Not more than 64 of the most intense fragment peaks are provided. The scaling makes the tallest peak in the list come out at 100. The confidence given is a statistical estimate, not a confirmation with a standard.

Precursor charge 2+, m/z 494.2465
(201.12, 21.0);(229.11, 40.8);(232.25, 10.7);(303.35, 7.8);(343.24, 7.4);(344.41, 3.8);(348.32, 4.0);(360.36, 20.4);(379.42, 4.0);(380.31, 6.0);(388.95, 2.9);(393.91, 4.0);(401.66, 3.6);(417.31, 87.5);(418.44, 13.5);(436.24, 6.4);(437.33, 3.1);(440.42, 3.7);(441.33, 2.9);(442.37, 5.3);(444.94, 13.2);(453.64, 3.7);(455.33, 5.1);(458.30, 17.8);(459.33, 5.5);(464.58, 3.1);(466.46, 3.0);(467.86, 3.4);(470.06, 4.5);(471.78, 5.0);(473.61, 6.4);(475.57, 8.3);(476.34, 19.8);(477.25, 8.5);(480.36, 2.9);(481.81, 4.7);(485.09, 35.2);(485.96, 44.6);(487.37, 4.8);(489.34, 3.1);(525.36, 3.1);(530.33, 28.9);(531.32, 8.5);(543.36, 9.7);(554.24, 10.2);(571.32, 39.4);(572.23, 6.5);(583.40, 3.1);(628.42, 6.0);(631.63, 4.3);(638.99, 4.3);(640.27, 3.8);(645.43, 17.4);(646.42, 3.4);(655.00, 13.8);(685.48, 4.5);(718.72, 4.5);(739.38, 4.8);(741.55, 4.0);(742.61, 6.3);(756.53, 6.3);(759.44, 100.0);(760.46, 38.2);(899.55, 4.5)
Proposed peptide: VENDLGGAGR
How sure: very high, 99%
Not ruled out: none
Modifications: none; Chemical formula: C39H66N14O16; Error: +0.3 ppm; Intensity explained: 70%; Bond coverage: 8 of 9; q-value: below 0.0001; Stretches of unproven order: G9-R10
Identified fragments: a2 at 201.12, b2 at 229.11, y2 at 232.25, y3 at 303.35, y4 at 360.36, y8^2+ at 380.31, y5 at 417.31, y5 isotope at 418.44, y9^2+ at 444.94, b4 at 458.30, b4 isotope at 459.33, p-H2O^2+ at 485.09, y6 at 530.33, y6 isotope at 531.32, a5 at 543.36, b5-NH3 at 554.24, b5 at 571.32, b5 isotope at 572.23, y7 at 645.43, y7 isotope at 646.42, b7 at 685.48, b8-NH3 at 739.38, y8-H2O at 741.55, b8 at 756.53, y8 at 759.44, y8 isotope at 760.46

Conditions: The study covers Bathymodiolus thermophilus and Bathymodiolus azoricus. Conditions of this sample: material: gill tissue. Peptides were generated by digestion with trypsin. Fragment m/z values are accurate only to about 0.5.